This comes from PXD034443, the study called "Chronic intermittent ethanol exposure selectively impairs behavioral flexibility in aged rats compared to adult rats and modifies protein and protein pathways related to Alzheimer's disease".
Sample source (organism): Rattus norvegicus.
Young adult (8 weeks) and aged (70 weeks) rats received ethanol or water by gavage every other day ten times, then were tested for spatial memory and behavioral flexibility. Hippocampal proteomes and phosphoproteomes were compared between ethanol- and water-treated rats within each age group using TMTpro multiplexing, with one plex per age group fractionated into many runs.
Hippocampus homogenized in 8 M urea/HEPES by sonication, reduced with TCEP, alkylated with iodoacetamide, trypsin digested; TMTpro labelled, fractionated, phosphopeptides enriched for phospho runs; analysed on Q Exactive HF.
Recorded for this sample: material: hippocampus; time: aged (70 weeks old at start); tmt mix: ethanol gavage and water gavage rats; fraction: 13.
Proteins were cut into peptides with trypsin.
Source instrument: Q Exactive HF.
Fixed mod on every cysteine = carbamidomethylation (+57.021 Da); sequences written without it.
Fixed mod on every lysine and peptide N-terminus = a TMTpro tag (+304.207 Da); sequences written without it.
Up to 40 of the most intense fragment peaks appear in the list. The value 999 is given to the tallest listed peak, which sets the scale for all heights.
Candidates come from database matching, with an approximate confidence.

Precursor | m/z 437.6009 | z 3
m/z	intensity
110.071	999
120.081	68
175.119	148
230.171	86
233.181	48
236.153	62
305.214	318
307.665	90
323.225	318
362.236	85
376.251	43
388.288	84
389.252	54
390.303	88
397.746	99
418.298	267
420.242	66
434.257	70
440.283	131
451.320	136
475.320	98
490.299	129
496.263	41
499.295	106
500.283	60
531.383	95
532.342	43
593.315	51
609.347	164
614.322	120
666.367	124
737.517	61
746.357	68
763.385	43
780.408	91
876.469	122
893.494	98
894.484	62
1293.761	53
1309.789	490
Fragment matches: y1 +R 175.119; y3 +LT 389.252; y5 +HT[-18.0106] 609.347; y6 +G 666.367; y7 +N 780.408; y8 +L 893.494; b1 +I 418.298; b2 +L 531.383; y7-NH3 763.385; y8-NH3 876.469; a1 390.303; immonium H 110.071; whole tag 305.214
Suggested sequence: ILNGHT[-18.0106]LTR
Est. probability: 0.30
Alternative assignments: none of these [0.70]